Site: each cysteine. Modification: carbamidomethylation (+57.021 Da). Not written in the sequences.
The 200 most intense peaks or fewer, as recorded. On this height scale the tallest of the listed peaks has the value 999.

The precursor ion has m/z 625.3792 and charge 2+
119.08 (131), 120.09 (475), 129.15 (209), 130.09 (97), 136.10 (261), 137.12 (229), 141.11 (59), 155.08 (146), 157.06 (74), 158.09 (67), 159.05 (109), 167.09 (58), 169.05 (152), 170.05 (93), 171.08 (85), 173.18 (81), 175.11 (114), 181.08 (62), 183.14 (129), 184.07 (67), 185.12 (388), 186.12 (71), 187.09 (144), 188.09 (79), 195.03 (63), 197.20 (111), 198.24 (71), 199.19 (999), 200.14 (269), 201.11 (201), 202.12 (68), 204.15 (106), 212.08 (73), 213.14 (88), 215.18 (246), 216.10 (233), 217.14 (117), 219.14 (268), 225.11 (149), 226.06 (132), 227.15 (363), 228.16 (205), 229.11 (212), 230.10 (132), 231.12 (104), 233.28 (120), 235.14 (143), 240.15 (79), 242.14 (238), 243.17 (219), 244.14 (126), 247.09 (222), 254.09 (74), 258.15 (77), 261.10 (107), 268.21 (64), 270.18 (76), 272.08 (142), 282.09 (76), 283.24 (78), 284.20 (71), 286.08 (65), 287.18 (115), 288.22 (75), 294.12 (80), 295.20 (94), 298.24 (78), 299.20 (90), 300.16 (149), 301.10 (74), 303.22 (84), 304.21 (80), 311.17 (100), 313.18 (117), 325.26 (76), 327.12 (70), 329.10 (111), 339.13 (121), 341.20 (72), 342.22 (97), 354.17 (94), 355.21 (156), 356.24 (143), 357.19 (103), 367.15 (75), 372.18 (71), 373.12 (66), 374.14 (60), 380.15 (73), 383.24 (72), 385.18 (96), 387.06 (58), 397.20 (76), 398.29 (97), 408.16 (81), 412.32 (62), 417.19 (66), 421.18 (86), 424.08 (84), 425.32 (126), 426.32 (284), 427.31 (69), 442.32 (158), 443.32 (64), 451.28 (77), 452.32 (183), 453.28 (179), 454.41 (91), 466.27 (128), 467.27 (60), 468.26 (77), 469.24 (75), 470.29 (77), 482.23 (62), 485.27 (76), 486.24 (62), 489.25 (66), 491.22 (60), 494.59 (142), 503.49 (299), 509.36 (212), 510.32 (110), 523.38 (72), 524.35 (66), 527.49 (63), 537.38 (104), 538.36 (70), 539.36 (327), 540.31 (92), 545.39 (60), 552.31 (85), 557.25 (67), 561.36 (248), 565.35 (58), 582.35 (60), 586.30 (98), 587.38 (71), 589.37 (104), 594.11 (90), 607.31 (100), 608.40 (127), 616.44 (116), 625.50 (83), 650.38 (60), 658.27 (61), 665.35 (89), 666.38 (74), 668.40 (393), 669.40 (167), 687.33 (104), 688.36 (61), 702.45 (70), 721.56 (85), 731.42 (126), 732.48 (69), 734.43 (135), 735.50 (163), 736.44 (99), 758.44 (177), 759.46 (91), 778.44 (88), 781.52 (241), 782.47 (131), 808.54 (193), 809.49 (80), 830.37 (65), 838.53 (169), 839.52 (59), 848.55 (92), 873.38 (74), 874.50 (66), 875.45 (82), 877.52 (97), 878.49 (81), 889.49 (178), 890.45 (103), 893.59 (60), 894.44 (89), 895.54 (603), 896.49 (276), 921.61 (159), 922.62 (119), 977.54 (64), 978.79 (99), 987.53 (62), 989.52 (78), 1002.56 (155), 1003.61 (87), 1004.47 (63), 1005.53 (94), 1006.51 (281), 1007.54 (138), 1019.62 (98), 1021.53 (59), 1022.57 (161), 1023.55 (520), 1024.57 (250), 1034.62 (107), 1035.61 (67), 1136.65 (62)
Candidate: LLQNLEILQR[+10.0083] 0.99
Mods: a heavy SILAC label on R10
Elemental formula: C49[13C]6H98N12[15N]4O16
Precursor error: +0.7 ppm
Bonds covered: 9 of 9
Precursor neutral mass: 1248.744 Da
Marked peaks: 185.12: y1, 313.18: y2, 426.32: y3, 539.36: y4, 668.40: y5, 781.52: y6, 895.54: y7, 1023.55: y8, 1136.65: y9, 227.15: b2, 355.21: b3, 582.35: b5, 167.09: y1-H2O, 295.20: y2-H2O, 650.38: y5-H2O, 877.52: y7-H2O, 451.28: b4-H2O, 452.32: b4-NH3, 565.35: b5-NH3, 199.19: a2, 616.44: p-H2O++, 427.31: y3 13C, 540.31: y4 13C, 669.40: y5 13C, 782.47: y6 13C, 896.49: y7 13C, 1024.57: y8 13C

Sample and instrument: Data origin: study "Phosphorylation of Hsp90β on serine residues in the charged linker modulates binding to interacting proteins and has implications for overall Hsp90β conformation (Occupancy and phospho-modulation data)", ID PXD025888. Sample from Homo sapiens. Tandem mass spectra were obtained on Orbitrap Fusion. Fragment masses are of low resolution, good to about 0.5 m/z.